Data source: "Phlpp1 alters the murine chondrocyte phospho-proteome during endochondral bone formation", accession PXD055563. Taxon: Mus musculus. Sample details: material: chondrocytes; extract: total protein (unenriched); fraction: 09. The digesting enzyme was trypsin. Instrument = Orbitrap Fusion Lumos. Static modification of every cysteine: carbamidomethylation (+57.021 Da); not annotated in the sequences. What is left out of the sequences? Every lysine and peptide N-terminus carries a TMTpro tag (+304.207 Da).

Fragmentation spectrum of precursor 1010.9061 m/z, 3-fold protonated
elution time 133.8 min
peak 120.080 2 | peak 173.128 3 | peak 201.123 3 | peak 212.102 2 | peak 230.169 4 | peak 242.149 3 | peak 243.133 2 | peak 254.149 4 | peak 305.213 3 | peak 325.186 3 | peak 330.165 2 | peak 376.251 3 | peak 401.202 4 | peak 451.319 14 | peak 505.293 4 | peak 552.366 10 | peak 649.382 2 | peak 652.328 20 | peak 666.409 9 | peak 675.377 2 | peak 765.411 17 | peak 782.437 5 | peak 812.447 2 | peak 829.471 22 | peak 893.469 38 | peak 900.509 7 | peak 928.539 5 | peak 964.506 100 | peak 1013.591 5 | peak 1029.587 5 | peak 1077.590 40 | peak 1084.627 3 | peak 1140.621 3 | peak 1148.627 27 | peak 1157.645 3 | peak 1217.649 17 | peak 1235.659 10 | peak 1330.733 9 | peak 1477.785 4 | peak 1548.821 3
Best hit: AEM(+15.99)LQALASLEAVLLQTVYNTK
Confidence in the match: 0.99
Lower-ranked matches: nothing close
Mass error: -0.1 ppm
Share of listed intensity explained: 95%
Backbone bonds with an ion: 18 of 21
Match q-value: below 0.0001
Source protein: Basement membrane-specific heparan sulfate proteoglycan core protein (Hspg2, Q05793)
Protein positions: 680-701
Observed mass: 3029.696 Da
Fragment assignments:
451.319 → y1
552.366 → y2
666.409 → y3
829.471 → y4
928.539 → y5
1029.587 → y6
1157.645 → y7
376.251 → b1
505.293 → b2
652.328 → b3
765.411 → b4
893.469 → b5
964.506 → b6
1077.590 → b7
1148.627 → b8
1235.659 → b9
1477.785 → b11
1548.821 → b12
649.382 → y3-NH3
812.447 → y4-NH3
1140.621 → y7-NH3
900.509 → b6-CH4SO
1013.591 → b7-CH4SO
1084.627 → b8-CH4SO
1217.649 → b9-H2O
1330.733 → b10-H2O
173.128 → SL-CO internal
201.123 → SL internal
242.149 → LQ internal
243.133 → LE internal
330.165 → SLE internal
401.202 → ASLE internal
305.213 → whole tag